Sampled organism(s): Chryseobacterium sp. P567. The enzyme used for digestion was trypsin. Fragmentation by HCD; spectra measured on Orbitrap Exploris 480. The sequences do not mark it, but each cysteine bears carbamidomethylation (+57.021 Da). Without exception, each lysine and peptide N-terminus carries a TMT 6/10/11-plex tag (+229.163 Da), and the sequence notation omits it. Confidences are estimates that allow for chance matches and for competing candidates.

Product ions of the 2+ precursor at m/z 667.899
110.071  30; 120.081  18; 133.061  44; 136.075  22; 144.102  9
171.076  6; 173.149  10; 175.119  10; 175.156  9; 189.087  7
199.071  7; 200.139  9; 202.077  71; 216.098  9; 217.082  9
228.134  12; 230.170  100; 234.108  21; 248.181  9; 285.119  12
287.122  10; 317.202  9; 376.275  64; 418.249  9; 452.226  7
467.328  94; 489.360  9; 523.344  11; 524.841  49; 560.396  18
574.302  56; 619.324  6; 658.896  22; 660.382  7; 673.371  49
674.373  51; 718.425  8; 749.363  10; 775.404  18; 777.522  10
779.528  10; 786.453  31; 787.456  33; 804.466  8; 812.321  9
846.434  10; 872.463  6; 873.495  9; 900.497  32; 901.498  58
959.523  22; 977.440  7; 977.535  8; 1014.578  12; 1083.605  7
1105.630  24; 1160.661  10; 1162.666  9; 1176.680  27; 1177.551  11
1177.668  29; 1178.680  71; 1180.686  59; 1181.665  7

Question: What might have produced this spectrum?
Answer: STIEN[+0.9840]ALK (0.99)

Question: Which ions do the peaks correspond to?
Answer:
| m/z | ion |
|---|---|
| 230.170 | whole tag |
| 317.202 | b1 |
| 376.275 | y1 |
| 418.249 | b2 |
| 489.360 | y2 |
| 560.396 | y3 |
| 658.896 | prec-H2O(2+) |
| 660.382 | b4 |
| 775.404 | b5 |
| 786.453 | y5-H2O |
| 804.466 | y5 |
| 846.434 | b6 |
| 959.523 | b7 |

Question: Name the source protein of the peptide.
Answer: ATP-dependent Clp protease ATP-binding subunit (EG352_15105, A0AAD1DXE3, Chryseobacterium indologenes), residues 711 to 718; number of other genes with the same peptide: 4.